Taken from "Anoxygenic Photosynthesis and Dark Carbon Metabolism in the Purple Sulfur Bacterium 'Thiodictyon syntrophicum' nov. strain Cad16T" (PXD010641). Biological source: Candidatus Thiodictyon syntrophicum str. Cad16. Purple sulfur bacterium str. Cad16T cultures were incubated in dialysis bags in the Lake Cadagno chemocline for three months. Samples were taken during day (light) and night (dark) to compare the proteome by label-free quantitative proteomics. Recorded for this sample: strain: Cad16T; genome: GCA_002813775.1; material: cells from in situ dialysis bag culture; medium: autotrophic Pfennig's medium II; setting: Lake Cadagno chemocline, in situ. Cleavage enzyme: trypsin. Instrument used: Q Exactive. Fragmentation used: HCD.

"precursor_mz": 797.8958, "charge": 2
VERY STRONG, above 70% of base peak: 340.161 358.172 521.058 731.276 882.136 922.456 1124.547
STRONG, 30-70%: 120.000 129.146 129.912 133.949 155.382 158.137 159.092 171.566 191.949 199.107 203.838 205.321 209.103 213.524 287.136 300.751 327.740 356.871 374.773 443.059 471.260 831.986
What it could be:
#1 SAGAAIMAVDLVM(+15.99)SDK - 0.90
Molecular formula: C66H115N17O24S2; Calculated mass: 1593.7742 Da; Explained intensity: 28%; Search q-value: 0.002; From protein: Deacetylase (THSYN_26950, A0A2K8UFD9); Organism: Candidatus Thiodictyon; Measured neutral mass: 1593.777 Da
Peaks accounted for:
922.456: y8
1124.547: y10
287.136: b4
358.172: b5
471.260: b6
340.161: b5-18